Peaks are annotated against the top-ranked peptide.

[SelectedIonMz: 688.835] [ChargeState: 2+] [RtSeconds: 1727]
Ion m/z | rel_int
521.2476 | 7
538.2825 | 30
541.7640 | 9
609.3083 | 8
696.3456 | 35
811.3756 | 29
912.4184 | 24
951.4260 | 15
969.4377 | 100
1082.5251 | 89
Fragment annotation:
* 538.2825 = y4
* 609.3083 = y5 +A
* 696.3456 = y6 +S
* 811.3756 = y7 +D
* 912.4184 = y8 +T
* 969.4377 = y9 +G
* 1082.5251 = y10 +L
* 541.7640 = y10^2+
* 521.2476 = y4-17
* 951.4260 = y9-18
Suggested sequence: FFLGTDSAPHER, firm, 99%
Mods: none
Elemental formula: C62H89N17O19
Calculated mass: 1375.6521 Da
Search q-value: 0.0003
Protein match: Dihydroorotase, mitochondrial (PYR4, O04904)
Protein positions: 275-286
Taxon: Arabidopsis thaliana
Measured neutral mass: 1375.655 Da

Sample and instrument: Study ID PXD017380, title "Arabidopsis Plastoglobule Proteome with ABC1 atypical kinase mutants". The origin of the sample is Arabidopsis thaliana. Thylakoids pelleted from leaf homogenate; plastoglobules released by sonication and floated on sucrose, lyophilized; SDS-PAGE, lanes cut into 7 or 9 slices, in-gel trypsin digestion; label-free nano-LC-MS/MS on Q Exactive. Sample details: strain: Col-0; time: 2.5 weeks growth; medium: soil, 16 hour photoperiod. Protein digestion was performed with trypsin. Measured on Q Exactive.